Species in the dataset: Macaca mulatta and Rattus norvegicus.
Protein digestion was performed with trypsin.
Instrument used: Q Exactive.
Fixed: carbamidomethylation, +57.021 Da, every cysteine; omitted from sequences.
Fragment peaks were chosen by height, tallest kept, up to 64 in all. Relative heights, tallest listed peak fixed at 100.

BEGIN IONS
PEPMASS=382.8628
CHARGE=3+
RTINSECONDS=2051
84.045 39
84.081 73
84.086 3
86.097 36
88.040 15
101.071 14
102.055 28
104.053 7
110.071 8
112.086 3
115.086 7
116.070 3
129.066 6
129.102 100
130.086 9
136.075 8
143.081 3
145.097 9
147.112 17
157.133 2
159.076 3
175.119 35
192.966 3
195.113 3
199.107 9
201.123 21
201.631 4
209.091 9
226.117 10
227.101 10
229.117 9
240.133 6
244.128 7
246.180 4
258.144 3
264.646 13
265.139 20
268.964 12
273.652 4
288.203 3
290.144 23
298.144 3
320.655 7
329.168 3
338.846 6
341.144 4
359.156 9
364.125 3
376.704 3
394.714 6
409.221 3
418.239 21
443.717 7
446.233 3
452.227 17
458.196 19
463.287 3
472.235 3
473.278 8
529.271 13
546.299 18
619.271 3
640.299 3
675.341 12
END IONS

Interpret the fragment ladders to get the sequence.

At charge 3+, a precursor m/z of 382.8628 gives a neutral mass of 1145.567 Da.

y ladder, read from the C-terminal end, beginning with water plus a proton (19.018):
y1 175.119: +156.101 = R
y2 290.144: +115.025 = D
y3 418.239: +128.095 = K
y4 546.299: +128.060 = Q
y5 675.341: +129.042 = E
Remainder from the last y ion to MH+: 471.23 = a gap, not read here

The b series is read from the N-terminus and starts from a proton (1.007):
b2 244.128: +243.121 = maybe D + K, or G + W, or R + S; order not shown
b3 359.156: +115.028 = D
b4 472.235: +113.079 = L/I

Together the steps give {243.121}DLEQKDR, with each open stretch written as its mass. Any L could be I.

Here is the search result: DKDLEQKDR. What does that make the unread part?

The gap of 243.121 is DK, calculated 243.122.
The peptide's calculated mass is 1145.568 Da.

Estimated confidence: 0.99
Fragment annotation: immonium E-H2O 84.045, immonium K-NH3 84.081, immonium L/I 86.097, a1 88.040, immonium Q 101.071, immonium E 102.055, immonium R-NH3 112.086, y1 175.119, b2-H2O 226.117, b2-NH3 227.101, b2 244.128, y4-H2O²⁺ 264.646, y4-NH3²⁺ 265.139, y4²⁺ 273.652, y2 290.144, y5-H2O²⁺ 329.168, b3-H2O 341.144, b3 359.156, y6²⁺ 394.714, y3 418.239, y7-NH3²⁺ 443.717, y7²⁺ 452.227, b4 472.235, y4-NH3 529.271, y4 546.299, y5 675.341